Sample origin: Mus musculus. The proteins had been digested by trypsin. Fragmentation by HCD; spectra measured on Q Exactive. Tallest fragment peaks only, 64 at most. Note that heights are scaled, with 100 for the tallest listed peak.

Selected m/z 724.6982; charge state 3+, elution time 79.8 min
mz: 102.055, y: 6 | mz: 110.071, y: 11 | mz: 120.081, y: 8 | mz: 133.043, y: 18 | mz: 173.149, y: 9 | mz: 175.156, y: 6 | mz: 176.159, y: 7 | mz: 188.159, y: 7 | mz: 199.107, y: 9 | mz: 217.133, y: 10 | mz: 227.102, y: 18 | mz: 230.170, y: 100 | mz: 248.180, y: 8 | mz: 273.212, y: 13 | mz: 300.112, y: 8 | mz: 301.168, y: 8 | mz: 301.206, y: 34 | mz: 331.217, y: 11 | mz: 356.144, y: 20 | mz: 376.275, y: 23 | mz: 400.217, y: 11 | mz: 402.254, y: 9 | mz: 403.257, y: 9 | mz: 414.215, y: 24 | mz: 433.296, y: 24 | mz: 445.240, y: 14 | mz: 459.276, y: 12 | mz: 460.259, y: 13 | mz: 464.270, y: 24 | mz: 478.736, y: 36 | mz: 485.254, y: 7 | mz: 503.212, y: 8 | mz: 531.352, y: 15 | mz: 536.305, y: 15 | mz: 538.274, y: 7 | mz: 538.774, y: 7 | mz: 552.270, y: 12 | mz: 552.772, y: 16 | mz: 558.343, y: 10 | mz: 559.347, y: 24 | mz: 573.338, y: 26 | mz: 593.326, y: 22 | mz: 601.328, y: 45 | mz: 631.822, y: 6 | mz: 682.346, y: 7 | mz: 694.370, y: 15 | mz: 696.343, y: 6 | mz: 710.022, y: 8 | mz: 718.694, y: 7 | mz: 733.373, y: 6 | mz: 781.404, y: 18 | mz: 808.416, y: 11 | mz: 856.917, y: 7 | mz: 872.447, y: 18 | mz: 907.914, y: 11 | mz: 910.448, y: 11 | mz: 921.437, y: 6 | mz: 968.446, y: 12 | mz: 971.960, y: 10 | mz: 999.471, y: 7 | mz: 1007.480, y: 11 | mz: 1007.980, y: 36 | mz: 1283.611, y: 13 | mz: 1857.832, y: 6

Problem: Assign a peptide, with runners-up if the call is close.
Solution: [+229.1629]-TELC[+57.0215]RPFEESGTC[+57.0215]K[+229.1629]
Probability: 98%
Other contenders: none close

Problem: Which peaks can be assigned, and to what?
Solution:
102.055 Imm-E
120.081 Imm-F
133.043 Imm-C(cam)
230.170 cleaved tag
331.217 b1
376.275 y1
445.240 b5(2+)
460.259 b2
485.254 b6-NH3(2+)
503.212 internal-PFEE
536.305 y2
573.338 b3
631.822 b8(2+)
694.370 y4
696.343 b9(2+)
718.694 precursor-H2O(3+)
733.373 b4
781.404 y5
856.917 y12(2+)
872.447 b5-NH3
910.448 y6
921.437 y13(2+)
1283.611 y9

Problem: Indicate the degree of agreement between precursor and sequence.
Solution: The computed m/z is 724.6992; the error is therefore -1.3 ppm.